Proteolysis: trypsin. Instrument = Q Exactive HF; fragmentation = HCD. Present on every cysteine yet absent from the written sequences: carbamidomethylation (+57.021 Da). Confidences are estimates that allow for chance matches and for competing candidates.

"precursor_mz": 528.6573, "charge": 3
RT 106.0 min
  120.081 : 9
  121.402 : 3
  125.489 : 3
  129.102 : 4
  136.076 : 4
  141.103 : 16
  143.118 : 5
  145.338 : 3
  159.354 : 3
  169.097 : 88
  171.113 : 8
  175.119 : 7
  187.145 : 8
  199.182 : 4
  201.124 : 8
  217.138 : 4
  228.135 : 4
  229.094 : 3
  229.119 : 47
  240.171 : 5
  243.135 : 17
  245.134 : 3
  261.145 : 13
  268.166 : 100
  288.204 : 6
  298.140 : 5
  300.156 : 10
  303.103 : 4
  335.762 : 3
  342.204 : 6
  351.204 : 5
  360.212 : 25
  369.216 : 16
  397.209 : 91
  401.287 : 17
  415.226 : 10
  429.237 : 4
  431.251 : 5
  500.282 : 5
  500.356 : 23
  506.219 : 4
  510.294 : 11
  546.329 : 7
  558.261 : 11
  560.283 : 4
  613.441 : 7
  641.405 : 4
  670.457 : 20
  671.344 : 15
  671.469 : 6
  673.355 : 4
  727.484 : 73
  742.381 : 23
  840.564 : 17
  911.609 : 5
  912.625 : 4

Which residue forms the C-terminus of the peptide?
R = arginine.

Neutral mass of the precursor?
1582.950 Da, the result of (m/z minus 1.00728) times 3.

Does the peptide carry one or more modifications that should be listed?
No modification to report.

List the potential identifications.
{"MLDSLLALGGLVLLR": "99%"}

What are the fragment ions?
175.119 y1 | 288.204 y2 | 401.287 y3 | 500.356 y4 | 613.441 y5 | 670.457 y6 | 727.484 y7 | 840.564 y8 | 911.609 y9 | 245.134 b2 | 560.283 b5 | 673.355 b6 | 217.138 a2 | 228.135 int. LGG | 429.237 int. LDSL

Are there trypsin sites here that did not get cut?
No.

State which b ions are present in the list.
b2, b5 and b6.